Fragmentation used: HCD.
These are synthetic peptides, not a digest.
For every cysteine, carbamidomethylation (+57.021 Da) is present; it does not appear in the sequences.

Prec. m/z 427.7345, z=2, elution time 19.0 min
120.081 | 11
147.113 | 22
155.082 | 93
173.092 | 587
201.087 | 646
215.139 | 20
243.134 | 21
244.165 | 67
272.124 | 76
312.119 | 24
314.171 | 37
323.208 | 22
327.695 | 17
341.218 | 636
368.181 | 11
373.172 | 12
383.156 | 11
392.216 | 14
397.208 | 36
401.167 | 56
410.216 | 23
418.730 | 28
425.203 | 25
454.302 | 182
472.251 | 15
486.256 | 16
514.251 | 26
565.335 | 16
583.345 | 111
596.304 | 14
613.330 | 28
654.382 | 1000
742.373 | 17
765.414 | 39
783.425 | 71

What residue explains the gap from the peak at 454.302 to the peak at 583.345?
gap=129.043; residue=glutamate (E); residue mass=129.043

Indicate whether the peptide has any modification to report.
No.

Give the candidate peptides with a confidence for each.
#1 AEAELPPK [0.99]

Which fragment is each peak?
  147.113 y1
  244.165 y2
  341.218 y3
  454.302 y4
  583.345 y5
  654.382 y6
  327.695 y6^2
  783.425 y7
  392.216 y7^2
  201.087 b2
  272.124 b3
  401.167 b4
  514.251 b5
  323.208 y3-H2O
  565.335 y5-H2O
  765.414 y7-H2O
  383.156 b4-H2O
  173.092 a2
  373.172 a4
  486.256 a5
  418.730 parent-H2O^2
  215.139 int EL-CO
  243.134 int EL
  314.171 int AEL

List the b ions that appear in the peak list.
b2, b3, b4 and b5.

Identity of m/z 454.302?
Ion y4 is the peak at m/z 454.302: the last 4 residues (LPPK), charge 1+.

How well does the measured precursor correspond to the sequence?
The computed m/z is 427.7345; the error is therefore -0.1 ppm.

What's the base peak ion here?
The ion y6 gives the peak at m/z 654.382; it corresponds to the last 6 residues (AELPPK), charge 1+.